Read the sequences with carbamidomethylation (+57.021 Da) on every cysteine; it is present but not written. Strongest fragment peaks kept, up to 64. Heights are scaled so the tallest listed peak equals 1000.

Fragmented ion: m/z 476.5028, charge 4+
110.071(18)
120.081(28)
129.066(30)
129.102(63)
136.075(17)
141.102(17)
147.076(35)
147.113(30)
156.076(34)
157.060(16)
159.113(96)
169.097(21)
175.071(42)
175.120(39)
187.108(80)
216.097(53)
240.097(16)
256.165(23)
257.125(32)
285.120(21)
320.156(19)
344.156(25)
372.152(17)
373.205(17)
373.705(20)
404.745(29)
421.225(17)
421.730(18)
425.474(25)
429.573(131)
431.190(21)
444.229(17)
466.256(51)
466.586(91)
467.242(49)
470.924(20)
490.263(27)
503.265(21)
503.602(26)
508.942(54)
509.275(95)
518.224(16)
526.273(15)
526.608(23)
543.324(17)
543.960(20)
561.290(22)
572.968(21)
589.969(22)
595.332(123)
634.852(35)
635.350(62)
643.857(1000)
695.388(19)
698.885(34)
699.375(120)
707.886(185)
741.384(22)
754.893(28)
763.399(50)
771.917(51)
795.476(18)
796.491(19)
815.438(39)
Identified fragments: 175.120 is y1, 421.730 is y7^2+, 490.263 is y8^2+, 595.332 is y10^2+, 643.857 is y11^2+, 429.573 is y11^3+, 707.886 is y12^2+, 771.917 is y13^2+, 815.438 is y14^2+, 543.960 is y14^3+, 572.968 is y15^3+, 187.108 is b2, 634.852 is y11-H2O^2+, 635.350 is y11-NH3^2+, 698.885 is y12-H2O^2+, 699.375 is y12-NH3^2+, 763.399 is y13-NH3^2+, 169.097 is b2-H2O, 159.113 is a2, 147.076 is int(SS-CO), 157.060 is int(SS-H2O), 175.071 is int(SS), 216.097 is int(SQ), 257.125 is int(QQ), 344.156 is int(SQQ), 431.190 is int(SSQQ), 110.071 is imm H
Candidate: VSSSQQPPLHSLSSHRR
Conf.: 99%
Not ruled out: none
Molecular formula: C79H131N29O26; Error: +0.0 ppm; Intensity explained: 69%; Cleavages seen: 9 of 16; Neutral mass: 1901.982 Da; Order not fixed by the main ion series: V1-S2, P8-L9, S11-R16

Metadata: The sample: run type: standard. Fragment ions were generated by HCD. These are synthetic peptides, not a digest.